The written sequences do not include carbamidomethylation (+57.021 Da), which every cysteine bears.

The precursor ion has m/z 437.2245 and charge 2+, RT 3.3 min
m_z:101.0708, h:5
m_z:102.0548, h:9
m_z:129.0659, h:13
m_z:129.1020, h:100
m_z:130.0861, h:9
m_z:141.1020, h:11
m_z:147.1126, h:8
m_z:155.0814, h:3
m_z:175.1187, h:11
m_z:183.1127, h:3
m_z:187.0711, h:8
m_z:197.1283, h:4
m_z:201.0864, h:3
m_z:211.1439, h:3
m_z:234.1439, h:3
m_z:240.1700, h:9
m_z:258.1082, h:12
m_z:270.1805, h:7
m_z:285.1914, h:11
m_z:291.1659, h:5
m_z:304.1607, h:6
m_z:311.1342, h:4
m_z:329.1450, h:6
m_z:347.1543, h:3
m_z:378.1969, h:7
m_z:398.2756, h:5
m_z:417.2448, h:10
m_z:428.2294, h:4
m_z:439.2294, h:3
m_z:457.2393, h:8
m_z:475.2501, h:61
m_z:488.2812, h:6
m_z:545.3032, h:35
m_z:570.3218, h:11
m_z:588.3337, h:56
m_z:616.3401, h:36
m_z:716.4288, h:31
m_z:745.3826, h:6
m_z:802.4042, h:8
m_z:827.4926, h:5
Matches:
1. AGEAGAIER | 99%
Modified residues: none
Chemical formula: C35H60N12O14
Calculated mass: 872.4352 Da
Precursor error: -0.9 ppm
Explained intensity: 30%
Backbone bonds with an ion: 8 of 8
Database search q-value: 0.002
Neutral mass: 872.434 Da
Fragment matches:
ion	m/z
a2	101.0708
immonium E	102.0548
b2	129.0659
y1	175.1187
b3	258.1082
y2	304.1607
b4-18	311.1342
b4	329.1450
y3	417.2448
y4	488.2812
y5	545.3032
y6	616.3401
y7	745.3826
y8	802.4042

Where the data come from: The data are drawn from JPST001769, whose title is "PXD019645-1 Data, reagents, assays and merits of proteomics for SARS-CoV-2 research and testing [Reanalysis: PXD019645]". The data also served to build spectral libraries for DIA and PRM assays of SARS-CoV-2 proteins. Protease: trypsin. Note that the instrument was Orbitrap Fusion Lumos.